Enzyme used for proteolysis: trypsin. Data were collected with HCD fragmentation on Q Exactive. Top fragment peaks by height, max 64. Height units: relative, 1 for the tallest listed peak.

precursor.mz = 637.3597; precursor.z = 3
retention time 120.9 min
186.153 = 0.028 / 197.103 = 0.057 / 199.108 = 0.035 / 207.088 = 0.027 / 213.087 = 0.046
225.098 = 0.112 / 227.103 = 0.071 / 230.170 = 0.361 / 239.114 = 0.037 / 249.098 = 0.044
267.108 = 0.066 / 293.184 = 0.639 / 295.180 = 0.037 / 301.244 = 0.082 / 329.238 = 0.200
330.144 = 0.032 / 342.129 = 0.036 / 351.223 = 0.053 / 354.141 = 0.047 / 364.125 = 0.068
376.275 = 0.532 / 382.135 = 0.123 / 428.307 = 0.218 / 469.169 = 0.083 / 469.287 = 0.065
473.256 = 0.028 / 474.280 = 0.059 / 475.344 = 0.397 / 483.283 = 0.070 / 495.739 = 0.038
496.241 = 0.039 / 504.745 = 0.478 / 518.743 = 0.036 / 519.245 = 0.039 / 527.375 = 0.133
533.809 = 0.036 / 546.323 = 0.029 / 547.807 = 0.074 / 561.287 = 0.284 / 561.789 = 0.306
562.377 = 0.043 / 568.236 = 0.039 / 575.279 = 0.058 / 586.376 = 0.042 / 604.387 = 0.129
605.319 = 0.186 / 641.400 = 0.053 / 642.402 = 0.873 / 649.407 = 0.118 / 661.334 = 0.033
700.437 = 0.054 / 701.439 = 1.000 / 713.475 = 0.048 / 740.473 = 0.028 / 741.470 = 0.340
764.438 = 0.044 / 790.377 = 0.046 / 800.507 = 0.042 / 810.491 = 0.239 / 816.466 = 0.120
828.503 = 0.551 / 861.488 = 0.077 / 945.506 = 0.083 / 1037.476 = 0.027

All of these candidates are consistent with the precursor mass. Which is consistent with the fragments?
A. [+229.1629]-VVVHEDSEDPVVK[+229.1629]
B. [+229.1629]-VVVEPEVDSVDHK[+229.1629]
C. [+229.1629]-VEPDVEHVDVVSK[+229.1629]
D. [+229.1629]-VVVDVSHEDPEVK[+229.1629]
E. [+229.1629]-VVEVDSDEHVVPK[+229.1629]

(D)
The b and y ions that match come to 5 for A, 4 for B, 3 for C, 17 for D and 4 for E.

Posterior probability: 99%
Annotation: 376.275 -> y1, 475.344 -> y2, 604.387 -> y3, 701.439 -> y4, 351.223 -> y4++, 816.466 -> y5, 945.506 -> y6, 473.256 -> y6++, 329.238 -> b1, 428.307 -> b2, 527.375 -> b3, 642.402 -> b4, 741.470 -> b5, 828.503 -> b6, 483.283 -> b7++, 547.807 -> b8++, 605.319 -> b9++, 586.376 -> y3-H2O, 810.491 -> b6-H2O, 474.280 -> b7-H2O++, 301.244 -> a1, 713.475 -> a5, 800.507 -> a6, 197.103 -> int. SH-CO, 199.108 -> int. PE-CO, 207.088 -> int. SH-H2O, 213.087 -> int. DP, 225.098 -> int. SH, 227.103 -> int. PE, 239.114 -> int. HE-CO, 249.098 -> int. HE-H2O, 267.108 -> int. HE, 342.129 -> int. EDP, 354.141 -> int. SHE, 364.125 -> int. HED-H2O, 382.135 -> int. HED, 469.169 -> int. SHED, 230.170 -> intact tag